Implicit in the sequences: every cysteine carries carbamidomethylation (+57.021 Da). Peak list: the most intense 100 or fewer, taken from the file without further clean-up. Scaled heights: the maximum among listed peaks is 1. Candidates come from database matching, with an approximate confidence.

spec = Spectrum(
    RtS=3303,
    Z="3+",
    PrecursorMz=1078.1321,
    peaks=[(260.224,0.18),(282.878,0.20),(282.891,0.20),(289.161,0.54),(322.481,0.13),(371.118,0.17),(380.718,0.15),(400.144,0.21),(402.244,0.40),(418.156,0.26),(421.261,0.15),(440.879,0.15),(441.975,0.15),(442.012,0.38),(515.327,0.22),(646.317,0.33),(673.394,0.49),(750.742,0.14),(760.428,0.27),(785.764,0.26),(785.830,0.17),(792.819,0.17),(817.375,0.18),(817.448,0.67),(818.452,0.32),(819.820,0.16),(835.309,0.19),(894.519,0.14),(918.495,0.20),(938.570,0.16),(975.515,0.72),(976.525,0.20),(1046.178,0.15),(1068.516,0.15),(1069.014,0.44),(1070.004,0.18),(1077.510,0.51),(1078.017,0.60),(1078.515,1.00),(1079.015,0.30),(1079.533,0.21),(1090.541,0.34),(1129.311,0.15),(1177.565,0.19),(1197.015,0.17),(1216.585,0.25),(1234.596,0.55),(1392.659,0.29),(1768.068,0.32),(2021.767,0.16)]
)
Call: VTEGSDGTGSDGTGSDGTGSDGTGSDGTGSGTLLNR 0.90
Modified residues: none
Molecular formula: C122H198N40O63
Calculated monoisotopic mass: 3231.3519 Da
Precursor mass error: +7.0 ppm
Intensity explained: 42%
Bond coverage: 12 of 35
Precursor neutral mass: 3231.374 Da
Order not shown by the fragments: V1-D21, G22-T23, G31-T32, N35-R36
Ions assigned:
  975.515 y10
  817.448 y8
  1234.596 y13
  289.161 y2
  673.394 y6
  402.244 y3
  1090.541 y11
  818.452 y8 isotope
  1392.659 y15
  760.428 y7
  1216.585 y13-H2O
  515.327 y4
  976.525 y10 isotope
  918.495 y9
  1177.565 y12
  817.375 y18-H2O++
  380.718 y7++

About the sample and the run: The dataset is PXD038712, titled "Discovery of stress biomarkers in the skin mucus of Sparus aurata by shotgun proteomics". The sample derives from Sparus aurata. The sample: material: skin mucus; treatment: hypoxia. Enzyme: trypsin. The mass spectrometer used for acquisition was Q Exactive.